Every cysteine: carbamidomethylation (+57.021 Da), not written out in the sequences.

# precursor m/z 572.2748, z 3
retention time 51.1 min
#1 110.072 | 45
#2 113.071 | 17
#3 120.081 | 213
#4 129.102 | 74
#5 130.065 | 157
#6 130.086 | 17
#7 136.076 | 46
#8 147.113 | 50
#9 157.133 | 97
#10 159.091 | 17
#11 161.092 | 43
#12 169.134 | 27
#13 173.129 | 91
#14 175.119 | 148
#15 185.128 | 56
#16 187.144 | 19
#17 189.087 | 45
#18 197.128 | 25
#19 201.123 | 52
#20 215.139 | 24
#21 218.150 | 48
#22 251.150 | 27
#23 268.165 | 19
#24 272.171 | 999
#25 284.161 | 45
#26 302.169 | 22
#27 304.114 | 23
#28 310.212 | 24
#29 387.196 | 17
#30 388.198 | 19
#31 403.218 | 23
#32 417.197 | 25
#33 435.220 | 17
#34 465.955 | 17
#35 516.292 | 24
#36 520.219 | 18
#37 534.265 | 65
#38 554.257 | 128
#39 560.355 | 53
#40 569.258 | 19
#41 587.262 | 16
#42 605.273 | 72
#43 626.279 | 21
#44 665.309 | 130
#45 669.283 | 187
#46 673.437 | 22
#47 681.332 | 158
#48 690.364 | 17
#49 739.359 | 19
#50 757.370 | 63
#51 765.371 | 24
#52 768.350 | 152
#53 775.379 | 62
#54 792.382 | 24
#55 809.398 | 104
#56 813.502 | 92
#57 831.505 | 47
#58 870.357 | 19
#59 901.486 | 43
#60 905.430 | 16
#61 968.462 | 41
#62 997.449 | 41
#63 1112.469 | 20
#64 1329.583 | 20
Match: TSITSDIGMQFFDPR
Chance of being right: 99%
Theoretical neutral mass: 1713.8032 Da | Precursor mass error: -0.4 ppm | Backbone bonds with an ion: 12 of 14 | From protein: Beta-sarcoglycan (SGCB, Q16585) | Organism: Homo sapiens | Observed mass: 1713.803 Da
Peaks accounted for: 175.119: y1; 272.171: y2; 387.196: y3; 534.265: y4; 681.332: y5; 809.398: y6; 997.449: y8; 189.087: b2; 302.169: b3; 403.218: b4; 605.273: b6; 775.379: b8; 284.161: b3-H2O; 587.262: b6-H2O; 757.370: b8-H2O; 161.092: a2; 173.129: SI-CO internal; 187.144: IT-CO internal; 197.128: IT-H2O internal; 201.123: SI internal; 215.139: IT internal; 304.114: TSD internal; 417.197: ITSD internal; 120.081: Imm-F

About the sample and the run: Sample organism: Homo sapiens. Proteins were proteolysed with trypsin. Note that fragmentation was by HCD.